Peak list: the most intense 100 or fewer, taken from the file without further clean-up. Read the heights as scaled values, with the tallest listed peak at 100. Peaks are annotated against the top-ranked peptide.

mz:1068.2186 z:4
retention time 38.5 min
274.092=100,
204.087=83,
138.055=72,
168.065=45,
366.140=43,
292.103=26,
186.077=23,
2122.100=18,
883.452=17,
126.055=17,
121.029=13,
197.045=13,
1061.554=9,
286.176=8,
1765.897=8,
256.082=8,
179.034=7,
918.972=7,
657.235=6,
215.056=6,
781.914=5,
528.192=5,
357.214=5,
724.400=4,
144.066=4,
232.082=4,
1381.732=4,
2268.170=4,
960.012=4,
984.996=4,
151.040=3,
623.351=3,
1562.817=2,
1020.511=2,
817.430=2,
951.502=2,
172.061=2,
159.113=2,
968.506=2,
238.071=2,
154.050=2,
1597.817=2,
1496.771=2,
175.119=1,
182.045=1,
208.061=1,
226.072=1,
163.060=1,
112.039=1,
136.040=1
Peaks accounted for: 175.12 = y1 +R, 623.35 = y5, 724.40 = y6 +T, 1562.82 = y15, 781.91 = y15(2+), 817.43 = y16(2+) +A, 286.18 = b3 +SVV, 357.21 = b4 +A, 968.51 = b11, 159.11 = a2, 138.06 = ox HexNAc fragment, 144.07 = ox HexNAc fragment, 168.07 = ox HexNAc-2H2O, 186.08 = ox HexNAc-H2O, 204.09 = ox HexNAc, 274.09 = ox NeuAc-H2O, 292.10 = ox NeuAc, 366.14 = ox HexHexNAc, 528.19 = ox Hex2HexNAc, 657.24 = ox HexHexNAcNeuAc, 960.01 = Y0(2+), 1061.55 = Y1(2+), 2122.10 = Y1, 2268.17 = Y1+Fuc
Peptide: SVVAPATDGGLN[Glycan:HexNAc4Hex5Fuc1NeuAc2]LTSTFLR
Conf.: highly likely, 90%
Modified residues: an N-glycan of composition HexNAc4Hex5Fuc1NeuAc2 on N12; Elemental formula: C174H285N29O93; Mass error: -0.2 ppm; Matched intensity: 78%; Backbone bonds with an ion: 6 of 18; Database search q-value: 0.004; Organism: Homo sapiens; Neutral mass: 4268.845 Da; Order taken from the database: S1-V3, P5-L11, N12-L13, S15-L18

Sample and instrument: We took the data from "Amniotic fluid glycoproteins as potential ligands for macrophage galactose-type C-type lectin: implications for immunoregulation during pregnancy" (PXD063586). In terms of species, the sample is from Homo sapiens. Lectin (MGL, WFL, VVL) pull-down from amniotic fluid; TCEP reduction, MMTS alkylation, trypsin digestion; Evosep One with PepSep C18 column (44 or 88 min gradient); Orbitrap Exploris 480, positive mode, DDA top 40, HCD. Sample details: material: amniotic fluid. Proteins were cut into peptides with trypsin. Measurements were performed with Orbitrap Exploris 480 as the instrument.